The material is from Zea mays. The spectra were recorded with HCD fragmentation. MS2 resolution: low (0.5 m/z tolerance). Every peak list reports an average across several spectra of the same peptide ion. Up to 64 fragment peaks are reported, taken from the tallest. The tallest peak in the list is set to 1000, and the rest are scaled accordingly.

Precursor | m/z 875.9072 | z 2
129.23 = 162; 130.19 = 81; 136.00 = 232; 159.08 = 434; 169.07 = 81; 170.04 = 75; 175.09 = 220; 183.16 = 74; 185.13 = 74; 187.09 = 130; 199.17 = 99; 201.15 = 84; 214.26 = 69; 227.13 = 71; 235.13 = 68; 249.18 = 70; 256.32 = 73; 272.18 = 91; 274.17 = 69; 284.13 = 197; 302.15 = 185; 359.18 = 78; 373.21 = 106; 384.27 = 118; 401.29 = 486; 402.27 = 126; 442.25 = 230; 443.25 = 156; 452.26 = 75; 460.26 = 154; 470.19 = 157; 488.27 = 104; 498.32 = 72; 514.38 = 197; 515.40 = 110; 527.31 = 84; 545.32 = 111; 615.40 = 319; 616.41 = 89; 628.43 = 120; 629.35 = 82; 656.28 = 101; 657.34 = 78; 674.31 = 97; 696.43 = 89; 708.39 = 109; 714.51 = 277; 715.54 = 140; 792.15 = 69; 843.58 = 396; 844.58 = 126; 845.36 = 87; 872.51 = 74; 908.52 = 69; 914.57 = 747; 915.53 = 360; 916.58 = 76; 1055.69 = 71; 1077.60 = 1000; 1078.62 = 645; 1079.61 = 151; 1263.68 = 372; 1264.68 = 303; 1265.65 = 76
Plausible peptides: {"EGDWWYAEVTLPER": "99%"}
Modifications: none | Formula: C81H111N19O25 | Theoretical neutral mass: 1749.7999 Da | Explained intensity: 68% | Bond coverage: 11 of 13 | Residues whose order the peaks leave open: E1-G2, P12-E13
Peaks accounted for: 136.00 = immonium Y, 169.07 = b2-H2O, 175.09 = y1, 187.09 = b2, 274.17 = a3, 284.13 = b3-H2O, 302.15 = b3, 384.27 = y3-NH3, 401.29 = y3, 402.27 = y3 M+1, 460.26 = a4, 470.19 = b4-H2O, 488.27 = b4, 514.38 = y4, 615.40 = y5, 616.41 = y5 M+1, 656.28 = b5-H2O, 674.31 = b5, 696.43 = y6-H2O, 714.51 = y6, 715.54 = y6 M+1, 843.58 = y7, 844.58 = y7 M+1, 908.52 = b7, 914.57 = y8, 915.53 = y8 M+1, 1077.60 = y9, 1078.62 = y9 M+1, 1263.68 = y10, 1264.68 = y10 M+1